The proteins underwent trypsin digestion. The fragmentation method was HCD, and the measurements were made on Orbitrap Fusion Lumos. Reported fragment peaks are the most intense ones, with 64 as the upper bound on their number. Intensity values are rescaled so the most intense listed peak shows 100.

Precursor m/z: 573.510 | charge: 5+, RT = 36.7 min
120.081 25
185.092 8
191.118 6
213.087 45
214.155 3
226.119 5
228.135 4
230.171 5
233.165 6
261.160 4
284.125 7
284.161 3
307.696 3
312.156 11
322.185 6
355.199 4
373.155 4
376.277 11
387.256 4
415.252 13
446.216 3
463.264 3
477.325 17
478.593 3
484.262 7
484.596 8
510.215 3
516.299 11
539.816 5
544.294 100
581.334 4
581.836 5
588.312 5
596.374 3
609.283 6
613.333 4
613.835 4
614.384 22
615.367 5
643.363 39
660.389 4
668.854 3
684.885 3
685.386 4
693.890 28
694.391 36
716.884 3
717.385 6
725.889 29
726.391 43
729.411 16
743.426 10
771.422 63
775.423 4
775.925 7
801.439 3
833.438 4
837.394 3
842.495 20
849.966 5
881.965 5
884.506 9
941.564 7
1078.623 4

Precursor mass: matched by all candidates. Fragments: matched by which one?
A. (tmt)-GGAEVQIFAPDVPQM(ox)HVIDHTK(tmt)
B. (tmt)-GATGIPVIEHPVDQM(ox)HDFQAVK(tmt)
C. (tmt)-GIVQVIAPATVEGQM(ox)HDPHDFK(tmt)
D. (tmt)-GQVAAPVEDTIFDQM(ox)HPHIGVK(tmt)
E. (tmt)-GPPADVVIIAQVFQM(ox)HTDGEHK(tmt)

Option A: (tmt)-GGAEVQIFAPDVPQM(ox)HVIDHTK(tmt).

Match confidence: 0.99
Ion assignments: 120.081 F immonium | 185.092 internal PD-CO | 213.087 internal PD | 226.119 internal PQ | 228.135 internal VQ | 230.171 whole tag | 233.165 internal IF-CO | 261.160 internal IF | 284.125 internal APD | 307.696 y3^2 | 312.156 internal PDV | 373.155 internal PQM(ox) | 376.277 y1 | 387.256 a3 | 415.252 b3 | 477.325 y2 | 484.262 y10^3 | 484.596 y10^3 M+1 | 510.215 internal PQM(ox)H | 516.299 a4 | 539.816 y7^2 | 544.294 b4 | 581.334 y8-CH4SO^2 | 581.836 y8-CH4SO^2 M+1 | 596.374 y3-H2O | 609.283 internal PQM(ox)HV | 613.333 y8^2 | 613.835 y8^2 M+1 | 614.384 y3 | 615.367 a5 | 643.363 b5 | 668.854 y9-NH3^2 | 693.890 y10-CH4SO^2 | 694.391 y10-CH4SO^2 M+1 | 716.884 y10-H2O^2 | 717.385 y10-H2O^2 M+1 | 725.889 y10^2 | 726.391 y10^2 M+1 | 729.411 y4 | 743.426 a6 | 771.422 b6 | 775.423 y11^2 | 775.925 y11^2 M+1 | 842.495 y5 | 884.506 b7 | 941.564 y6 | 1078.623 y7